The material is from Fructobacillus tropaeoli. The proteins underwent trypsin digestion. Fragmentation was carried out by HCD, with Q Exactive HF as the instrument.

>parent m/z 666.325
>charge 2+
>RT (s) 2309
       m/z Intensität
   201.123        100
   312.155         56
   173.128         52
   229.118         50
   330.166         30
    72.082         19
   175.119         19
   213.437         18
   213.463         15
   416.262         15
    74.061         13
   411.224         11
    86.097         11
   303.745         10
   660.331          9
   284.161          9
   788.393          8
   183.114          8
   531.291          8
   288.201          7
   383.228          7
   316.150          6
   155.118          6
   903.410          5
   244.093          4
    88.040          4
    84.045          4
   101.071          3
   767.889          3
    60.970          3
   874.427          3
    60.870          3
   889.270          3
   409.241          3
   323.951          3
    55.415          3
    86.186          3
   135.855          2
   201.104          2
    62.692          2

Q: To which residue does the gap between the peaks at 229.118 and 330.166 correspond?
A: The residue mass of threonine (T) is 101.048, which matches the gap of 101.048.

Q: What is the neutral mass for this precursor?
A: Neutral mass = 2 × (m/z − 1.00728) = 1330.635 Da.

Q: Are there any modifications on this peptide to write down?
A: None to report.

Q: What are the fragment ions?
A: 175.119: y1 +R, 288.201: y2 +I, 416.262: y3 +Q, 531.291: y4 +D, 660.331: y5 +E, 788.393: y6 +Q, 903.410: y7 +D, 229.118: b2 +DL, 330.166: b3 +T, 312.155: b3-H2O, 411.224: b4-H2O, 88.040: a1, 201.123: a2, 244.093: int. DQ, 316.150: int. TVD, 72.082: V immonium, 74.061: T immonium, 84.045: E-H2O immonium, 86.097: L/I immonium, 101.071: Q immonium

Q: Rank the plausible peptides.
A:
1) DLTVDQEDQIR	99%

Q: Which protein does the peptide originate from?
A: Small ribosomal subunit protein uS13 (rpsM, A0A3F3HFI0), residues 47 to 57.

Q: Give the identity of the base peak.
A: m/z 201.123 is labelled a2, which refers to the first 2 residues (DL), charge 1+, minus CO.